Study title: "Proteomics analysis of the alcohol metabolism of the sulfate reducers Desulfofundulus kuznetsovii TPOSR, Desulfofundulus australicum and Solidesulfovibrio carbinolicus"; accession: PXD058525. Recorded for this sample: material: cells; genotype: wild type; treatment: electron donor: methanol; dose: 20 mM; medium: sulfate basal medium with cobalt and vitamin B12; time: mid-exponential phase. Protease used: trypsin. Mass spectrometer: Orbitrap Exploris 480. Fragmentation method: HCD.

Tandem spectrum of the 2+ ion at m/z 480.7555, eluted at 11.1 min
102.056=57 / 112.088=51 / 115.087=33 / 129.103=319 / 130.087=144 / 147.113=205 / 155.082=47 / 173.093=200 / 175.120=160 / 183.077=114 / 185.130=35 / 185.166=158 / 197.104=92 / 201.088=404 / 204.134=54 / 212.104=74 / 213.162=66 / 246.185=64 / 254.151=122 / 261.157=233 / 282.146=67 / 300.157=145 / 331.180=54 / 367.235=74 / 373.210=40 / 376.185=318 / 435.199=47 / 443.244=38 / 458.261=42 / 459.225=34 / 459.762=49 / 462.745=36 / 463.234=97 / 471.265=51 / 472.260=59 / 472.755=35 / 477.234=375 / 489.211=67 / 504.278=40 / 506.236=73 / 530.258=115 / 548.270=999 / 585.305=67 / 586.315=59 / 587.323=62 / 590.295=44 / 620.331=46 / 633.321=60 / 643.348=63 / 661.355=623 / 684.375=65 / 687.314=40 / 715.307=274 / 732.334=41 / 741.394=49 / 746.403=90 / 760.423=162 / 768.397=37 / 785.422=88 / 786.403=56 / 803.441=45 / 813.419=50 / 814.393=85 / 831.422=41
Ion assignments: 548.270 = y6, 661.355 = y7, 201.088 = b2, 477.234 = y5, 129.103 = y1-H2O, 376.185 = y4, 261.157 = y3, 147.113 = y1, 173.093 = a2, 760.423 = y8, 185.166 = internal VI-CO, 300.157 = b3, 130.087 = y1-NH3, 530.258 = y6-H2O, 183.077 = b2-H2O, 814.393 = b9, 282.146 = b3-H2O, 213.162 = internal VI, 643.348 = y7-H2O, 102.056 = a1, 786.403 = a9, 204.134 = y2, 331.180 = y7^2, 185.130 = internal IA, 459.225 = y5-H2O
Top hit: EAVIATN[Deamidated]GGK (0.99)
Modifications: deamidation on N7; Formula: C40H69N11O16; Theoretical neutral mass: 959.4924 Da; Precursor mass error: +4.2 ppm; Matched intensity: 67%; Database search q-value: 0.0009; Order not shown by the fragments: E1-A2